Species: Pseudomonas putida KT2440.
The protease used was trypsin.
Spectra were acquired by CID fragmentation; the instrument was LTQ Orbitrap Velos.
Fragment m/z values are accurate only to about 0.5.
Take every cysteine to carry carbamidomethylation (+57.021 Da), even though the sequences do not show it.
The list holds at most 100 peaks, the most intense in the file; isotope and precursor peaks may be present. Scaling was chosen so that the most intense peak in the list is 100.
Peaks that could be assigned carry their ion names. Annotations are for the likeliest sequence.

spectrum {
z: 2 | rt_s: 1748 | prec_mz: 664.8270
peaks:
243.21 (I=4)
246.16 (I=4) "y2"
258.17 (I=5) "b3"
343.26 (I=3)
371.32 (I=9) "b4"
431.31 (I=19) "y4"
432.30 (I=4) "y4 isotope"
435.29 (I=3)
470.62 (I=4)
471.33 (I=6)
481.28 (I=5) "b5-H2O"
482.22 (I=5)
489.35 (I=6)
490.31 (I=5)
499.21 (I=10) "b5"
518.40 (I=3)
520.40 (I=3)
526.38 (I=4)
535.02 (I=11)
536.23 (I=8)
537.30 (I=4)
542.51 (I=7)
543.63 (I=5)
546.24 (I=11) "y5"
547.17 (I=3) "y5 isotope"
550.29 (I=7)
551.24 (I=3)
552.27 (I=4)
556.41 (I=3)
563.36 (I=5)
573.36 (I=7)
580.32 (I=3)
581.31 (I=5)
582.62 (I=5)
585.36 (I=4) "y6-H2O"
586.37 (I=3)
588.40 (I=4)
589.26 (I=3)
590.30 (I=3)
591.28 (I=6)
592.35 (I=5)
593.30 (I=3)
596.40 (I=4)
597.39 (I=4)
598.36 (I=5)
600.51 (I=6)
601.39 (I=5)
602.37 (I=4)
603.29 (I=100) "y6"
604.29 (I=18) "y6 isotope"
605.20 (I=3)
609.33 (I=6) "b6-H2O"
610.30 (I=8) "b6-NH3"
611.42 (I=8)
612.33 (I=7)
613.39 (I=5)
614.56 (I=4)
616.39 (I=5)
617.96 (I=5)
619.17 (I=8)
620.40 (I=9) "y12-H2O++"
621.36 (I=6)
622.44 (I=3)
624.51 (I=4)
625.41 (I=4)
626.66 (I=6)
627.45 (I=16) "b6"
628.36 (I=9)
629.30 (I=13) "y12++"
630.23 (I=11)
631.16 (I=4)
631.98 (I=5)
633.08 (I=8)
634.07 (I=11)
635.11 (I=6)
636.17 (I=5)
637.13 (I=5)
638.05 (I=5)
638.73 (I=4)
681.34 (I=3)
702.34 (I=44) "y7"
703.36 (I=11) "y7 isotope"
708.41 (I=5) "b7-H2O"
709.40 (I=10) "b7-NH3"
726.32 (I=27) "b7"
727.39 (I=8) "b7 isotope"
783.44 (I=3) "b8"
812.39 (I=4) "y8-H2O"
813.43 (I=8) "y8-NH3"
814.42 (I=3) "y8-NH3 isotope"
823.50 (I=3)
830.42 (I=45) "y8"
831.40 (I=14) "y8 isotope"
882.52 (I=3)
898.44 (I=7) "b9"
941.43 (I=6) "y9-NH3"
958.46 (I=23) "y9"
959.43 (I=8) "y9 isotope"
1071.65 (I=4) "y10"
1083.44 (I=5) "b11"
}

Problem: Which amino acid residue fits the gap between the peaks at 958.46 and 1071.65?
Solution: Observed 113.19, residue mass 113.08, matched to leucine or isoleucine (L/I).

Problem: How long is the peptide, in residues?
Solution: Residues: 13.

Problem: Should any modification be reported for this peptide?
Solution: Negative.

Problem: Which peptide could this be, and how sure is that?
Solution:
1. AGELQQVGDGQAR, probability 0.99

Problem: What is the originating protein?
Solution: Multidrug efflux RND membrane fusion protein (PP_3455, Q88HA5), residues 232 to 244.

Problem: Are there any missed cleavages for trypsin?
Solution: No missed sites.